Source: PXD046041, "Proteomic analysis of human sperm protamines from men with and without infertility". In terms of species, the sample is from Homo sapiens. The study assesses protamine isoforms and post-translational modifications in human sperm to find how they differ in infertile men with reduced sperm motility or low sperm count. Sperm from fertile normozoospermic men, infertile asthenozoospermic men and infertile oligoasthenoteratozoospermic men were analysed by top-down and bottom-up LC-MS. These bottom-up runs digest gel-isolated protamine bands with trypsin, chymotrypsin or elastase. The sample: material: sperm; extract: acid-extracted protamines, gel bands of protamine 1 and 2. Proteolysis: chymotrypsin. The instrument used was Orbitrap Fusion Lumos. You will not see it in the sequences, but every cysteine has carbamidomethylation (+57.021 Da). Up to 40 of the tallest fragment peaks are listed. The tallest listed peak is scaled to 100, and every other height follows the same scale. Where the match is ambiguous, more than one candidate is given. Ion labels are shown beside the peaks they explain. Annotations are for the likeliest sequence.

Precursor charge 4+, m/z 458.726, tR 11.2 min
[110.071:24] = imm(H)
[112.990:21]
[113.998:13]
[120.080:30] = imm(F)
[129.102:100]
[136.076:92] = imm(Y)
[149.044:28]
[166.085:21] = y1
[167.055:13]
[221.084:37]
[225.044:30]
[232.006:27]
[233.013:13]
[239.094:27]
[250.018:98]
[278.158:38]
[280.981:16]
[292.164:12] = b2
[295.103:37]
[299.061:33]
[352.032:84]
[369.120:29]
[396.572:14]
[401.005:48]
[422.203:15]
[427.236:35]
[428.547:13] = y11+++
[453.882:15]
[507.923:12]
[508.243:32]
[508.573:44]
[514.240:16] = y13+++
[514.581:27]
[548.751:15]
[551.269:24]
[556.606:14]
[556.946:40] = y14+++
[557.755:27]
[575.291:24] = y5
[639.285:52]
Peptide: YKQEGRDHDKSKGHF
Estimated confidence: high, 85%
Also possible: none of these (very low, 15%)
Modified residues: none
Formula: C79H118N26O25
Monoisotopic mass: 1830.8761 Da
Backbone bonds with an ion: 5 of 14
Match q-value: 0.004
From protein: Semenogelin-2 (SEMG2, Q02383)
Location: 109-123
Protein's organism: Homo sapiens
Observed mass: 1830.875 Da
Stretches of unproven order: Q3-E4, G5-K10, S11-H14